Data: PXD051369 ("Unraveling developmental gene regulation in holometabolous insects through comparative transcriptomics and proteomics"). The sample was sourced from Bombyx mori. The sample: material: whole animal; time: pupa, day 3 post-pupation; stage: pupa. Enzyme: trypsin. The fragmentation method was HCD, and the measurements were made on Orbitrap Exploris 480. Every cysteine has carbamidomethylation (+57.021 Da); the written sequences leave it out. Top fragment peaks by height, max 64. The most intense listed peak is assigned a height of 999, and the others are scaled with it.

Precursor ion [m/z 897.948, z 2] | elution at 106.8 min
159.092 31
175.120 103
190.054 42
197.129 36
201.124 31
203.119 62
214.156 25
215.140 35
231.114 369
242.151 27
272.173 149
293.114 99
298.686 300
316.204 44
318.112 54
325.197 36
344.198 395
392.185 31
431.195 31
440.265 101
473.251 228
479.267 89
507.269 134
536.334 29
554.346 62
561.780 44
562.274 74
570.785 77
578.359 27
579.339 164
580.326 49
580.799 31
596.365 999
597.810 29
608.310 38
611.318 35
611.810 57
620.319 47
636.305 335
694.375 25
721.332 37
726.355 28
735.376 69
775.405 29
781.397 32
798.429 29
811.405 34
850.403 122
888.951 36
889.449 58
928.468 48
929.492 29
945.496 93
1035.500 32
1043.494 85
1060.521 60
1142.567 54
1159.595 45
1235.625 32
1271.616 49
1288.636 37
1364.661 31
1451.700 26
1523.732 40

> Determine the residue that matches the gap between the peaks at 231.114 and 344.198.
Peak-to-peak difference 113.084; matches leucine or isoleucine (L/I), residue mass 113.084.

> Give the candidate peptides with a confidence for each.
[Delta:H(2)C(2)]-FGLYEVDFSDPARPR (high, 90%)

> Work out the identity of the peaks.
y1 at 175.120; a2 at 203.119; b2 at 231.114; y2 at 272.173; internal-YE at 293.114; a3 at 316.204; b3 at 344.198; internal-YEV at 392.185; y8²⁺ at 473.251; a4 at 479.267; b4 at 507.269; y5-NH3 at 579.339; y5 at 596.365; a5 at 608.310; b5 at 636.305; y6-NH3 at 694.375; y12²⁺ at 726.355; b6 at 735.376; y7-NH3 at 781.397; y7 at 798.429; y14²⁺ at 811.405; b7 at 850.403; prec-H2O²⁺ at 888.951; prec-H2O²⁺ iso1 at 889.449; y8-NH3 at 928.468; y8 at 945.496; y9-NH3 at 1043.494; y9 at 1060.521; y10-NH3 at 1142.567; y10 at 1159.595; y11-NH3 at 1271.616; y11 at 1288.636; y12 at 1451.700; b13 at 1523.732

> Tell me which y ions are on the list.
y1, y2, y5, y7, y8, y9, y10, y11, y12 and y14.

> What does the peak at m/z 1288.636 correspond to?
It is y11 at m/z 1288.636: the last 11 residues (EVDFSDPARPR), charge 1+.

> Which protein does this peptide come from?
Cytosolic beta-glucosidase (A0A8R2GBU8), residues 452 to 466; number of other genes with the same peptide: 1.